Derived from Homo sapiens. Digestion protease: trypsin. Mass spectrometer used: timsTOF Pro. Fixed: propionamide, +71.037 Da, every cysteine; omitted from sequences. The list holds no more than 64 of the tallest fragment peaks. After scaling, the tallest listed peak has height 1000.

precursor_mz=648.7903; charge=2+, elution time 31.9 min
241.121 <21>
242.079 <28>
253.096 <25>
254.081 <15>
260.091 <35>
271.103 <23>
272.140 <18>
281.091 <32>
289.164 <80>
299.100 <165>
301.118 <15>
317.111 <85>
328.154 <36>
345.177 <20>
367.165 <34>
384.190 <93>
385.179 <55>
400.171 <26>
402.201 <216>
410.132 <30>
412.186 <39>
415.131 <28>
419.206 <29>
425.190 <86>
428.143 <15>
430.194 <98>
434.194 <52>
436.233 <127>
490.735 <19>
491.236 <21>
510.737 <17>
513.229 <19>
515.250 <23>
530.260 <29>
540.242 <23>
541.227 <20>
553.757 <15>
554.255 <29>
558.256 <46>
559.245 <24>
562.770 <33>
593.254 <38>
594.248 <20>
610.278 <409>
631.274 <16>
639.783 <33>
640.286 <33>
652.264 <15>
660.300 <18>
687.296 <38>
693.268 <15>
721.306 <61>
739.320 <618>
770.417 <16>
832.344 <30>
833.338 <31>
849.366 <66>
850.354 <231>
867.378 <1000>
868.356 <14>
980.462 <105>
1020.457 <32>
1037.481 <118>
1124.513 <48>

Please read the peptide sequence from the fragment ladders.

At charge 2+, a precursor m/z of 648.7903 gives a neutral mass of 1295.566 Da.

y ladder (C-terminus first), start = water + proton (19.018):
y2 289.164: +270.146 = a gap that could be N + R
y3 436.233: +147.069 = F
y4 610.278: +174.045 = C(+71.04)
y5 739.320: +129.042 = E
y6 867.378: +128.058 = Q
y7 980.462: +113.084 = L/I
y8 1037.481: +57.019 = G
y9 1124.513: +87.032 = S
What remains between the final y ion and the whole peptide (MH+)? 172.06 = a gap that could be D + G

b ladder (N-terminus first), start = proton (1.007):
b(n) 260.091: +259.084 = a gap that could be M + Q
b(n) 317.111: +57.020 = G
b(n) 430.194: +113.083 = L/I
b(n) 558.256: +128.062 = Q
b(n) 687.296: +129.040 = E

The steps fix {172.06}SGLQECF{270.146}, where a mass stands for residues that they leave open. I and L are not distinguished.

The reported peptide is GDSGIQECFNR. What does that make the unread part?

GD weighs 172.048, for the gap of 172.06.
NR weighs 270.144, for the gap of 270.146.
Total: 1295.556 Da calculated, 1295.566 Da from the precursor.

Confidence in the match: 99%
Peak annotations: 289.164 y(2), 436.233 y(3), 610.278 y(4), 739.320 y(5), 867.378 y(6), 434.194 y(6)++, 980.462 y(7), 490.735 y(7)++, 1037.481 y(8), 1124.513 y(9), 562.770 y(9)++, 260.091 b(3), 317.111 b(4), 430.194 b(5), 558.256 b(6), 687.296 b(7), 272.140 y(2)-NH3, 419.206 y(3)-NH3, 593.254 y(4)-NH3, 721.306 y(5)-H2O, 849.366 y(6)-H2O, 850.354 y(6)-NH3, 425.190 y(6)-H2O++, 1020.457 y(8)-NH3, 510.737 y(8)-NH3++, 553.757 y(9)-H2O++, 554.255 y(9)-NH3++, 242.079 b(3)-H2O, 299.100 b(4)-H2O, 412.186 b(5)-H2O, 540.242 b(6)-H2O, 541.227 b(6)-NH3, 402.201 a(5), 530.260 a(6), 639.783 prec-H2O++, 491.236 y(7)++ 13C, 640.286 prec-H2O++ 13C